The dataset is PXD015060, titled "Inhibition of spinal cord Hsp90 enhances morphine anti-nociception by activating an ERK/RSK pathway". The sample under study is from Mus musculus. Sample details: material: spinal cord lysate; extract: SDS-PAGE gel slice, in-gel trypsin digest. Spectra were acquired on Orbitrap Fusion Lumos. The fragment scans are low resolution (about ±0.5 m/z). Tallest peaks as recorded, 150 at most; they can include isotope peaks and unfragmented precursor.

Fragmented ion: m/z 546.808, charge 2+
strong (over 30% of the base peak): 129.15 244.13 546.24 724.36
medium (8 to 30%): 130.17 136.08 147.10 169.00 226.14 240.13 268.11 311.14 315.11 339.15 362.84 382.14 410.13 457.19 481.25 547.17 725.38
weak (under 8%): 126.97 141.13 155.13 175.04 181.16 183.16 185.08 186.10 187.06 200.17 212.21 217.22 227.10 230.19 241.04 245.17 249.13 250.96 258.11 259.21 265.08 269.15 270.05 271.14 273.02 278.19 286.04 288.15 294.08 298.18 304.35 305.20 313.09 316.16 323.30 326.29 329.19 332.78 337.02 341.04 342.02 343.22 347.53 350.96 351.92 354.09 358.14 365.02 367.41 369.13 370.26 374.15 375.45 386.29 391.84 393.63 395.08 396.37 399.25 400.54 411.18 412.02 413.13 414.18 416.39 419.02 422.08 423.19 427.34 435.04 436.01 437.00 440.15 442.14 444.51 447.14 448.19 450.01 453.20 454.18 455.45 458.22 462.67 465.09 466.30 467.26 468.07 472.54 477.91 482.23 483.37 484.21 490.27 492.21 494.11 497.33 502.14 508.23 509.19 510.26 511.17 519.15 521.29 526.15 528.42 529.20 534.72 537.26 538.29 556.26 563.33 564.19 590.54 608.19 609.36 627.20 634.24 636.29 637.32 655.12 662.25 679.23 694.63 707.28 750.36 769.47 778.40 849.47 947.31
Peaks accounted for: {"147.10": "y1", "244.13": "y2", "315.11": "y3", "457.19": "y5", "556.26": "y6", "724.36": "y8", "362.84": "y8^2", "537.26": "b5", "636.29": "b6", "778.40": "b8", "849.47": "b9", "129.15": "y1-18", "226.14": "y2-18", "448.19": "b4-18", "519.15": "b5-18", "458.22": "y5 13C", "725.38": "y8 13C"}
Leading candidate: (-18.01)-EEKPAVAAAPK, 99%
Matched intensity: 28% | Precursor neutral mass: 1091.601 Da | Residues whose order the peaks leave open: E1-K3, P4-A5